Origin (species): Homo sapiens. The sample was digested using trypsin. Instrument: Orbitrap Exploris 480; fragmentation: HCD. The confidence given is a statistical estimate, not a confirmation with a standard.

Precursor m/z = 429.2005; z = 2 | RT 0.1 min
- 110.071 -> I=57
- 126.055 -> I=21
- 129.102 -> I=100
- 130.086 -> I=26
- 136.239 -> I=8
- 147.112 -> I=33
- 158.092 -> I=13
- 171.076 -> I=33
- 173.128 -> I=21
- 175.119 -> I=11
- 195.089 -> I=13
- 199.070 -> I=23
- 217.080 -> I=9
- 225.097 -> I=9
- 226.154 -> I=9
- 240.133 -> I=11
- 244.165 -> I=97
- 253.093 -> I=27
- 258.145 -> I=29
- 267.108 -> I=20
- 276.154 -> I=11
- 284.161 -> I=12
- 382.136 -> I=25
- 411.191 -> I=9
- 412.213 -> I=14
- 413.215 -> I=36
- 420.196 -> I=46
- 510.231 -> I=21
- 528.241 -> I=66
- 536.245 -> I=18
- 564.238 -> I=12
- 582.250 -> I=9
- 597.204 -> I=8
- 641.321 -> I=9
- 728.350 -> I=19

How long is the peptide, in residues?
It has 7 residues.

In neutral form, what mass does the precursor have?
The neutral mass is 856.386 Da, from (m/z − 1.00728) × 2.

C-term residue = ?
Lysine, K.

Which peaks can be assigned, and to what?
147.112: y1+; 276.154: y2+; 413.215: y3+; 528.241: y4+; 641.321: y5+; 728.350: y6+; 217.080: b2+; 582.250: b5+; 129.102: y1-H2O+; 130.086: y1-NH3+; 258.145: y2-H2O+; 510.231: y4-H2O+; 199.070: b2-H2O+; 564.238: b5-H2O+; 420.196: parent-H2O++; 225.097: int DH-CO; 253.093: int DH; 267.108: int HE; 382.136: int DHE; 110.071: imm(H)

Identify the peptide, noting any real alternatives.
ESIDHEK [99%]